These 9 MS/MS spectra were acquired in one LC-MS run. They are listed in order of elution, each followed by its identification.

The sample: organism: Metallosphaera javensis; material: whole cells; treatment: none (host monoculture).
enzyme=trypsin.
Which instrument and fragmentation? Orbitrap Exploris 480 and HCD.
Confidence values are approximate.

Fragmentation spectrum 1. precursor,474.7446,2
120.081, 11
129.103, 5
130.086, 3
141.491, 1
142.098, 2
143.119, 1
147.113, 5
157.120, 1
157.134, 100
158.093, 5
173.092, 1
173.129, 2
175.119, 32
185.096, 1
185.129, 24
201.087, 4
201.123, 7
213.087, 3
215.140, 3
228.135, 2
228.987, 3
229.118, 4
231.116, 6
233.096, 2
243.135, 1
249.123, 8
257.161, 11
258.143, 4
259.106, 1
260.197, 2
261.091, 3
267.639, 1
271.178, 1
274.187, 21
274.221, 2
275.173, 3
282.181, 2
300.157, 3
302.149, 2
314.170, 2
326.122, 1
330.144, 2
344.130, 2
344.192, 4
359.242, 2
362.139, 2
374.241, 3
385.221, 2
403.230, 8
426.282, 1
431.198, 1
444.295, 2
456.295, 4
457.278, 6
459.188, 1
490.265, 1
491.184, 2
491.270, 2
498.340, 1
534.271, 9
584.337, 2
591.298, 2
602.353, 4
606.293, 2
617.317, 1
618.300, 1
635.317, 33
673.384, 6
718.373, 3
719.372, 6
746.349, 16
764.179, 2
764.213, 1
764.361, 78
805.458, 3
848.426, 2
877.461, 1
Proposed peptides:
- AIETMEVR 0.99
Modifications: none; Formula: C39H69N11O14S; Theoretical neutral mass: 947.4746 Da; Precursor neutral mass: 947.475 Da; Stretches of unproven order: A1-I2
Ions assigned:
y1: 175.119
y2: 274.187
y3: 403.230
y4: 534.271
y4(2+): 267.639
y5: 635.317
y6: 764.361
b2: 185.129
b3: 314.170
y1-NH3: 158.093
y2-NH3: 257.161
y3-H2O: 385.221
y6-H2O: 746.349
a2: 157.134
int(EV-CO): 201.123
int(IE-CO): 215.140
int(EV): 229.118
int(TM): 233.096
int(IE): 243.135
int(ME): 261.091
int(ETM-H2O): 344.130
int(ETM): 362.139
int(ETME): 491.184

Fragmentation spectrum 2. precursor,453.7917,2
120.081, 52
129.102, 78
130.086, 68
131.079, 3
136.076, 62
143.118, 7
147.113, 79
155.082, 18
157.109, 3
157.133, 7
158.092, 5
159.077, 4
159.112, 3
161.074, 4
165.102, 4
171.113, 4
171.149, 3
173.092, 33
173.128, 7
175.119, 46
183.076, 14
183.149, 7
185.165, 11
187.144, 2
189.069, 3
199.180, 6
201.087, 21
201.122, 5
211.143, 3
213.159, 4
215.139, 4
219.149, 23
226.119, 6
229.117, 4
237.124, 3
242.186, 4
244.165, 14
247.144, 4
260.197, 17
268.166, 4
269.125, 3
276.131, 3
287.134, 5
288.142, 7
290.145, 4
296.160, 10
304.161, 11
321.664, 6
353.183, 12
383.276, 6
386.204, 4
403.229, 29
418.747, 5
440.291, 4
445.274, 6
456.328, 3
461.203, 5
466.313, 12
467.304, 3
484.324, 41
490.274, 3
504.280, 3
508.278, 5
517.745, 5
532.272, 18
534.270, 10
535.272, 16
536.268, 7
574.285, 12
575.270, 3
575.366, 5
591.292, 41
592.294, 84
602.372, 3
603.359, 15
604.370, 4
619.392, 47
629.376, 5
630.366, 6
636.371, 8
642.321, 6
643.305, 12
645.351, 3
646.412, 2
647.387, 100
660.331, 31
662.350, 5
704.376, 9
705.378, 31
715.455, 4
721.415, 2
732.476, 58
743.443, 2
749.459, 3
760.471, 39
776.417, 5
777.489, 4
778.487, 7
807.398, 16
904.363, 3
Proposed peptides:
- RLLTYLK 0.98
Modifications: none; Formula: C43H75N11O10; Theoretical neutral mass: 905.5698 Da; Precursor neutral mass: 905.569 Da; Stretches of unproven order: R1-L3
Ions assigned:
y1: 147.113
y2: 260.197
b3: 383.276
b4: 484.324
b5: 647.387
b6: 760.471
y1-H2O: 129.102
y1-NH3: 130.086
y2-H2O: 242.186
b4-H2O: 466.313
b5-H2O: 629.376
b5-NH3: 630.366
b6-NH3: 743.443
a4: 456.328
a5: 619.392
a6: 732.476
p-NH3(2+): 445.274
immonium Y: 136.076
Likely co-fragmented peptide: VFQELDR/2 at m/z 453.74, with y1 175.119, b2 247.144, y2 290.145, y3 403.229, y4 532.272, y5 660.331, y6 807.398

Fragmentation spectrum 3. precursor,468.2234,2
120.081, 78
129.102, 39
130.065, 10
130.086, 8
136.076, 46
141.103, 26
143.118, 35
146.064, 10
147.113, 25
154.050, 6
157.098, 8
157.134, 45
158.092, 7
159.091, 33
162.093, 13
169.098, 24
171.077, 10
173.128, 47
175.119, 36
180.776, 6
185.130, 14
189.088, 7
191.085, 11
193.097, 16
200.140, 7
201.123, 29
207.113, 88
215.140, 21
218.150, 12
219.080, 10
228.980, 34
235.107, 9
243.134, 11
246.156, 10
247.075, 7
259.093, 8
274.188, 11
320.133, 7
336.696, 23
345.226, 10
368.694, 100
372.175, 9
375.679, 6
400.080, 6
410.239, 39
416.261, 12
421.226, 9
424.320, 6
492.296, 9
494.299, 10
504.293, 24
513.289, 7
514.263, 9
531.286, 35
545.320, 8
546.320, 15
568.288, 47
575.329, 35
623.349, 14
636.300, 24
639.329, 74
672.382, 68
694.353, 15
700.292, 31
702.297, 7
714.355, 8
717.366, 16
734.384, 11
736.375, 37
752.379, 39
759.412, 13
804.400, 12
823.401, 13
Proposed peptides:
- MSWDAVAR 0.90
Modifications: none; Formula: C40H62N12O12S; Theoretical neutral mass: 934.4331 Da; Precursor neutral mass: 934.432 Da; Stretches of unproven order: none
Ions assigned:
y1: 175.119
y2: 246.156
y3: 345.226
y4: 416.261
y5: 531.286
y6: 717.366
y7: 804.400
b2: 219.080
y1-NH3: 158.092
y5-NH3: 514.263
a2: 191.085
immonium W: 159.091

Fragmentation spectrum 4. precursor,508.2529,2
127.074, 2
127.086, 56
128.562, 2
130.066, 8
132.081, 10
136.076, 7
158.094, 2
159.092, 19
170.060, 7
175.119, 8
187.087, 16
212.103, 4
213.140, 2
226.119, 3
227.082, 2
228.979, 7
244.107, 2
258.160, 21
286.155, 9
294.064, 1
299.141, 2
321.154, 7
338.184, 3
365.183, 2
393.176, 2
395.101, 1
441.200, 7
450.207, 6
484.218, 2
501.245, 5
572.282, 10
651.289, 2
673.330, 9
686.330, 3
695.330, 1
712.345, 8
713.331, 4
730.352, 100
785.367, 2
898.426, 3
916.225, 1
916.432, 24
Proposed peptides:
- VWGTAYYR 0.99
Modifications: none; Formula: C49H66N12O12; Theoretical neutral mass: 1014.4923 Da; Precursor neutral mass: 1014.491 Da; Stretches of unproven order: none
Ions assigned:
y1: 175.119
y2: 338.184
y3: 501.245
y4: 572.282
y5: 673.330
y6: 730.352
y7: 916.432
b2: 286.155
y1-NH3: 158.094
y2-NH3: 321.154
y3-NH3: 484.218
y6-H2O: 712.345
y6-NH3: 713.331
y7-H2O: 898.426
y7-NH3(2+): 450.207
a2: 258.160
int(WG): 244.107
int(GTAY): 393.176
immonium Y: 136.076
immonium W: 159.092

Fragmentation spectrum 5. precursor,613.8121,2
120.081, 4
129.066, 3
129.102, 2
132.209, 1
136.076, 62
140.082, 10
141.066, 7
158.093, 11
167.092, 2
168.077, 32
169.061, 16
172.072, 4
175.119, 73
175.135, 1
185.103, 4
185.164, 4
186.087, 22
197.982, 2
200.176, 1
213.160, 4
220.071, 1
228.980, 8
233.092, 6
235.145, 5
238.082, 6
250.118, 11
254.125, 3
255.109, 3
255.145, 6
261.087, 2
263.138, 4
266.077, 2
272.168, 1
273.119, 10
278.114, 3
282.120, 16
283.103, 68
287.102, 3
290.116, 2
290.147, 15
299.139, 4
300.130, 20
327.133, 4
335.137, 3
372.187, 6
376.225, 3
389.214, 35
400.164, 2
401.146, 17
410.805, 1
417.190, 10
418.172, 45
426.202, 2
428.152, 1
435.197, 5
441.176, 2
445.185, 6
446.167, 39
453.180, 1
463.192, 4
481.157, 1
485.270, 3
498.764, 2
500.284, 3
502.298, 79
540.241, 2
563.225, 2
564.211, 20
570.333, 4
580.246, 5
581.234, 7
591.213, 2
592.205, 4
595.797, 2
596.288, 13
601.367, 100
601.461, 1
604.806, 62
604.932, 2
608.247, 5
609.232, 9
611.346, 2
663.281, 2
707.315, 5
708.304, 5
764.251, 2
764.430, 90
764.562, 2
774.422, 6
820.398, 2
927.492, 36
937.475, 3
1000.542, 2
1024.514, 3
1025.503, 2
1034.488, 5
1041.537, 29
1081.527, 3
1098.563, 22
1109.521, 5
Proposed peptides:
- QGNYYVIVDR 0.99
Modifications: none; Formula: C55H83N15O17; Theoretical neutral mass: 1225.6091 Da; Precursor neutral mass: 1225.610 Da; Stretches of unproven order: none
Ions assigned:
y1: 175.119
y2: 290.147
y3: 389.214
y4: 502.298
y5: 601.367
y6: 764.430
y7: 927.492
y8: 1041.537
y9: 1098.563
b2: 186.087
b3: 300.130
b4: 463.192
b8: 937.475
y2-NH3: 273.119
y3-NH3: 372.187
y4-NH3: 485.270
y8-NH3: 1024.514
y9-NH3: 1081.527
b2-H2O: 168.077
b2-NH3: 169.061
b3-H2O: 282.120
b3-NH3: 283.103
b4-H2O: 445.185
b4-NH3: 446.167
b5-H2O: 608.247
b5-NH3: 609.232
b6-H2O: 707.315
b6-NH3: 708.304
b7-H2O: 820.398
b9-H2O: 1034.488
a2: 158.093
a4: 435.197
p-H2O(2+): 604.806
int(GN): 172.072
int(VI-CO): 185.164
int(VI): 213.160
int(YV-CO): 235.145
int(NY-CO): 250.118
int(YV): 263.138
int(NY): 278.114
int(YY-CO): 299.139
int(YY): 327.133
int(GNY): 335.137
int(YVI): 376.225
int(YYV): 426.202
int(NYY): 441.176
int(NYYV): 540.241
immonium Y: 136.076

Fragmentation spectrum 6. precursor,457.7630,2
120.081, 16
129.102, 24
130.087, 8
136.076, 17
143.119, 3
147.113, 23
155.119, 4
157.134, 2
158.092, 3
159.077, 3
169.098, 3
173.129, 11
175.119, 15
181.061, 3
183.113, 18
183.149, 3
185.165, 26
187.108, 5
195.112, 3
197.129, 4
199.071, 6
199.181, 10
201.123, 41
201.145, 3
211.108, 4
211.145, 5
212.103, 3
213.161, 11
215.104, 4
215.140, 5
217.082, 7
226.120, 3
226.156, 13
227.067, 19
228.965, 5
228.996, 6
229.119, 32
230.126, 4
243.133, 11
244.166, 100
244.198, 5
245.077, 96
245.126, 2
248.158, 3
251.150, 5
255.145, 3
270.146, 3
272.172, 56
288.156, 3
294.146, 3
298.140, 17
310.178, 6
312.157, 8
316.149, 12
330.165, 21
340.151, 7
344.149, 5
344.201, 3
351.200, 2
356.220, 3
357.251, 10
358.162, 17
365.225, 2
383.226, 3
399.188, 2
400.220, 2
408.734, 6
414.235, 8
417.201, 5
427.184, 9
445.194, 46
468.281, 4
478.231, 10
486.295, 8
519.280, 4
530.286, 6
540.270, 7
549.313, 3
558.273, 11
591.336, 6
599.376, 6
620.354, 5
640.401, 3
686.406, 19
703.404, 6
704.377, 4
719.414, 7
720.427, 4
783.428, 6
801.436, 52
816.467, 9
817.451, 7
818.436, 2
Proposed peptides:
- IDSIEIPK 0.99
Modifications: none; Formula: C41H71N9O14; Theoretical neutral mass: 913.5120 Da; Precursor neutral mass: 913.511 Da; Stretches of unproven order: none
Ions assigned:
y1: 147.113
y2: 244.166
y3: 357.251
y4: 486.295
y5: 599.376
y6: 686.406
y7: 801.436
b2: 229.119
b3: 316.149
b5: 558.273
y1-H2O: 129.102
y1-NH3: 130.087
y2-H2O: 226.156
y4-H2O: 468.281
y7-H2O: 783.428
b2-H2O: 211.108
b3-H2O: 298.140
b5-H2O: 540.270
a2: 201.123
a3: 288.156
a5: 530.286
int(SIE-H2O): 312.157
int(SIE): 330.165
int(IEI): 356.220
int(DSIE): 445.194

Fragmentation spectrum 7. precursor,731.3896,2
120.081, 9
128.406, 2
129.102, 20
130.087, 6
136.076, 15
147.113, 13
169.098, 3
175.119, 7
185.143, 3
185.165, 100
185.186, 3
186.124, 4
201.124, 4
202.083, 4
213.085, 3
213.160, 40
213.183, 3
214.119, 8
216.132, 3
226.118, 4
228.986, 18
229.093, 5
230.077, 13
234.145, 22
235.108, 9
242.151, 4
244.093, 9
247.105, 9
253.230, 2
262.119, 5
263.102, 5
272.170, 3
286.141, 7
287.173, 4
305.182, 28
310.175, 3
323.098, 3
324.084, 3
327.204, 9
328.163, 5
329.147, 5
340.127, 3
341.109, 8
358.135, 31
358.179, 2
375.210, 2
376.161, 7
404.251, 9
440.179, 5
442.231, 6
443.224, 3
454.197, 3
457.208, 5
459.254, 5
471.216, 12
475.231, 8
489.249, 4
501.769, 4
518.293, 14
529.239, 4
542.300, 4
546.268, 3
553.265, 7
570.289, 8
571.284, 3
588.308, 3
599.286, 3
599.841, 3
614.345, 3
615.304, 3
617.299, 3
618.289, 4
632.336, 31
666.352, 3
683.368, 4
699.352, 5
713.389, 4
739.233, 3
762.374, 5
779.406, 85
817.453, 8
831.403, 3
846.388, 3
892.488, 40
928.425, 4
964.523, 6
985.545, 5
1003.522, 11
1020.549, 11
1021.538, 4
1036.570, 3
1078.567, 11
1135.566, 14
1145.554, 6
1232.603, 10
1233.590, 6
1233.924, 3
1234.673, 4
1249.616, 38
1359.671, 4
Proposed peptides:
- LVNDQIFNNVASK 0.99
Modifications: none; Formula: C64H104N18O21; Theoretical neutral mass: 1460.7623 Da; Precursor neutral mass: 1460.765 Da; Stretches of unproven order: L1-V2
Ions assigned:
y1: 147.113
y2: 234.145
y3: 305.182
y4: 404.251
y5: 518.293
y6: 632.336
y7: 779.406
y8: 892.488
y9: 1020.549
y10: 1135.566
y11: 1249.616
b2: 213.160
b3: 327.204
b4: 442.231
b5: 570.289
b6: 683.368
y1-H2O: 129.102
y1-NH3: 130.087
y2-H2O: 216.132
y3-H2O: 287.173
y6-NH3: 615.304
y7-NH3: 762.374
y9-NH3: 1003.522
y9-H2O(2+): 501.769
b3-NH3: 310.175
b5-NH3: 553.265
b6-NH3: 666.352
a2: 185.165
int(VN-CO): 186.124
int(ND-CO): 202.083
int(VN): 214.119
int(NN): 229.093
int(ND): 230.077
int(QI): 242.151
int(DQ): 244.093
int(FN): 262.119
int(NNV): 328.163
int(VND): 329.147
int(NDQ): 358.135
int(FNN): 376.161
int(VNDQ): 457.208
int(FNNV): 475.231
int(IFNN): 489.249
immonium F: 120.081

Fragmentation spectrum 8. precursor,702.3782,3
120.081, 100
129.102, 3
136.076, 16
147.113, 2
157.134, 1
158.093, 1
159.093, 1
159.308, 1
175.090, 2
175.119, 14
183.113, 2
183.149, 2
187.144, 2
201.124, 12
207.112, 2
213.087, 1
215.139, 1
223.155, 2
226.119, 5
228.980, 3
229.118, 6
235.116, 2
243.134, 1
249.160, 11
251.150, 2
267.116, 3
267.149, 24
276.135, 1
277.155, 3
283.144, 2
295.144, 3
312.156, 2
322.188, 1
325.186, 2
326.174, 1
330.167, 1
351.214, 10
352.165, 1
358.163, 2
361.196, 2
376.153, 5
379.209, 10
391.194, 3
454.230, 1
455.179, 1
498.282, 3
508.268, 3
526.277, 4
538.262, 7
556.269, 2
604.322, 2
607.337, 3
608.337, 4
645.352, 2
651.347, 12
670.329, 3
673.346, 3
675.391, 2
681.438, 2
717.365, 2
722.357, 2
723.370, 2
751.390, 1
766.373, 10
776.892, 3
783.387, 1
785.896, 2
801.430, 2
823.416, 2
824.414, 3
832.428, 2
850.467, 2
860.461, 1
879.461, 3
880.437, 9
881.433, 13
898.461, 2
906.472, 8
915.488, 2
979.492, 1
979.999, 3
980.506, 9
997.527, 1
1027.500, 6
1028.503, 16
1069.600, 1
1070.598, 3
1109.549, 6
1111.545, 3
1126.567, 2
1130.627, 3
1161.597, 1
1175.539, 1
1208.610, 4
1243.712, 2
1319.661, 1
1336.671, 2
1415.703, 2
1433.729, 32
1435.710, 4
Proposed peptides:
- YIEVEDLIEELKYHLAK 0.90
Modifications: none; Formula: C98H153N21O30; Theoretical neutral mass: 2104.1092 Da; Precursor neutral mass: 2104.113 Da; Stretches of unproven order: Y1-I2, V4-L7, E9-A16
Ions assigned:
y1: 147.113
y9: 1130.627
y10: 1243.712
y14(2+): 850.467
b2: 277.155
b16(2+): 979.999
y1-H2O: 129.102
y2-NH3: 201.124
y15-NH3(2+): 906.472
a2: 249.160
immonium Y: 136.076

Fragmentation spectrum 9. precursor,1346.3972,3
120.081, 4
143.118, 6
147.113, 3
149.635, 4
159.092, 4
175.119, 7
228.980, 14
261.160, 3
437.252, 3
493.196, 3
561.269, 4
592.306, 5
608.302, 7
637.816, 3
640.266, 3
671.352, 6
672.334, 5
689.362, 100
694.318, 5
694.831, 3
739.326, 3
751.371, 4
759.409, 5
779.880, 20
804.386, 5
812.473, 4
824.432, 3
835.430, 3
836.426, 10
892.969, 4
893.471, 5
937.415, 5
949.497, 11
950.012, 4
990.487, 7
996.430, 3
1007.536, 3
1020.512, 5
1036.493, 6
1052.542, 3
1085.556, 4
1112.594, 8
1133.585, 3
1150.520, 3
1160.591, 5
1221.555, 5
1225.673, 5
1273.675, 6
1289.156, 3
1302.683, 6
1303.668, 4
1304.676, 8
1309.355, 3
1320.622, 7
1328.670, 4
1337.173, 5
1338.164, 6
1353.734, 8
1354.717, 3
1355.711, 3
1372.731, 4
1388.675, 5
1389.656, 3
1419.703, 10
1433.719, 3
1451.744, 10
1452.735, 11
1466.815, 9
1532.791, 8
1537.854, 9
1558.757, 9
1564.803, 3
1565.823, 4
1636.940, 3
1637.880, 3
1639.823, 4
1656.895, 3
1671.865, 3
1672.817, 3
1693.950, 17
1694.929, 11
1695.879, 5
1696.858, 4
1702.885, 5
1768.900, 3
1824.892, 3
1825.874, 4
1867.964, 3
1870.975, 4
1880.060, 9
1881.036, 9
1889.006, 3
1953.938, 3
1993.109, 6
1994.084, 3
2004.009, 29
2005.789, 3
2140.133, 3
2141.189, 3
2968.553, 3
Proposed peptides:
- LPSVGPQATYAGMDLGILLFLWGVAIQLYHYIVYVR 0.90
Modifications: none; Formula: C195H294N44O47S; Theoretical neutral mass: 4036.1689 Da; Precursor neutral mass: 4036.170 Da; Stretches of unproven order: L1-A11, G12-D14, L15-G16, L18-F20, L21-W22, Y29-H30, Y31-V33, Y34-V35
Ions assigned:
y1: 175.119
y3: 437.252
y6: 812.473
y8: 1112.594
y9: 1225.673
y10: 1353.734
y11: 1466.815
y12: 1537.854
y13: 1636.940
y14: 1693.950
y16: 1993.109
b11: 1085.556
b14: 1388.675
b16: 1558.757
b17: 1671.865
immonium F: 120.081
immonium W: 159.092